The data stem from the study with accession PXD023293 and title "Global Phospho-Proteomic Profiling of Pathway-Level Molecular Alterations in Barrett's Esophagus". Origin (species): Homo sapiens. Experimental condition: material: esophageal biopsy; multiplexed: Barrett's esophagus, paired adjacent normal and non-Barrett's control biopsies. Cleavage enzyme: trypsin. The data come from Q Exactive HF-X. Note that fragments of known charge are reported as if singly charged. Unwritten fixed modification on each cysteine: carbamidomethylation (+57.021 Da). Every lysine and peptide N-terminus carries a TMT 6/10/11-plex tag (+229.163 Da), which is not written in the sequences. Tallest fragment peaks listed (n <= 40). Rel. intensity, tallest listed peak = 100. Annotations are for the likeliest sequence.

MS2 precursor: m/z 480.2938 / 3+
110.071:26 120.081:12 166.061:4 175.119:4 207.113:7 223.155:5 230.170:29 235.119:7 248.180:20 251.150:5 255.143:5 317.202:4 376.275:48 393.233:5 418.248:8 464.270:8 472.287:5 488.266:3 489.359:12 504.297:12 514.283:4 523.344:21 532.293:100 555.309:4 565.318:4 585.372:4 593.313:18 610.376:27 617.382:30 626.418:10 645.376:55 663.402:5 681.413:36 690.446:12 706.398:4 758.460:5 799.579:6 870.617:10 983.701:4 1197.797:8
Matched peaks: {"376.275": "y1 +K", "523.344": "y2 +F", "610.376": "y3 +S", "681.413": "y4 +A", "317.202": "b1 +S", "418.248": "b2 +T", "532.293": "b3 +N", "645.376": "b4 +I", "758.460": "b5 +I", "663.402": "y4-H2O", "514.283": "b3-H2O", "504.297": "a3", "617.382": "a4", "120.081": "imm(F)", "230.170": "tag ion"}
Assignment: STNIIASFK, very high, 99%
Modifications: only the fixed ones; Monoisotopic mass: 1437.8597 Da; Precursor mass error: -0.1 ppm; Intensity explained: 67%; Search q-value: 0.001; Taxon: Homo sapiens; Precursor neutral mass: 1437.860 Da